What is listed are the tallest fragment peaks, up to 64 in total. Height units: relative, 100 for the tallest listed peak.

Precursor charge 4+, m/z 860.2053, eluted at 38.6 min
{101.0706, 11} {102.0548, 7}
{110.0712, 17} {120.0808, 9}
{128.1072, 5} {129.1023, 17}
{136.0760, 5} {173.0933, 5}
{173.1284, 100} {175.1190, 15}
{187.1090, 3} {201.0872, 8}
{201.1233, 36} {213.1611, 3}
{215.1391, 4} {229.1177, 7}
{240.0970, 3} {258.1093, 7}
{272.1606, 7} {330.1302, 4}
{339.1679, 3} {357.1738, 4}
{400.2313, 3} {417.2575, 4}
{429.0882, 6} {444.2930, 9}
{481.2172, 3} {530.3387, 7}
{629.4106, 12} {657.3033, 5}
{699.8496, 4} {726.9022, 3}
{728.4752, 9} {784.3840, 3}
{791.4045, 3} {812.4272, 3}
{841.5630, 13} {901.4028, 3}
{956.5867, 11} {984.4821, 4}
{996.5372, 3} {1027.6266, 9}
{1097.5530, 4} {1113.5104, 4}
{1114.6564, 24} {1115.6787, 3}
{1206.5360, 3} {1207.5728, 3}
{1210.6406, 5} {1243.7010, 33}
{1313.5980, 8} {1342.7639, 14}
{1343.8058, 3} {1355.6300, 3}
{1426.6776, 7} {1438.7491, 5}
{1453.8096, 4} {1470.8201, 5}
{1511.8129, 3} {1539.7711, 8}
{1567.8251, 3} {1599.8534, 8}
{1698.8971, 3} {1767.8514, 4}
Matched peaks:
* 173.13 = a2
* 201.12 = b2
* 1243.70 = y11
* 1114.66 = y10
* 175.12 = y1
* 1342.76 = y12
* 841.56 = y7
* 629.41 = y5
* 956.59 = y8
* 101.07 = imm Q
* 1027.63 = y9
* 728.48 = y6
* 201.09 = int. AE
* 1599.85 = y14
* 530.34 = y4
* 102.05 = imm E
* 258.11 = int. EQ
* 229.12 = int. DL
* 272.16 = b3
* 1470.82 = y13
* 173.09 = int. AE-CO
* 1453.81 = y13-NH3
* 699.85 = b14 2+
* 357.17 = int. VEQ
* 330.13 = int. AEE
* 417.26 = y3
* 213.16 = int. LV
* 240.10 = int. EQ-H2O
* 400.23 = y3-NH3
* 726.90 = y13-H2O 2+
* 187.11 = int. SV
* 339.17 = int. VEQ-H2O
Potential peptides:
- TVAEEGDGSVRPLSDLLVEQVESADLVVLNKR (confidence 0.99)
Mods: none | Chemical formula: C147H249N41O53 | Calculated mass: 3436.8049 Da | Stretches of unproven order: T1-V2, E4-S14, D15-V18, N30-K31

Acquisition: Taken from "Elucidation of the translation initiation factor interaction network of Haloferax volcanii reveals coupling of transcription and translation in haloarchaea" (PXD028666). Taxonomy: Haloferax volcanii. Sample conditions: material: cytoplasmic extract, nickel affinity eluate; extract: His6-tag co-affinity isolation, tryptic digest. Enzymatic digestion was performed using trypsin. Spectra were recorded on LTQ Orbitrap Velos using HCD fragmentation.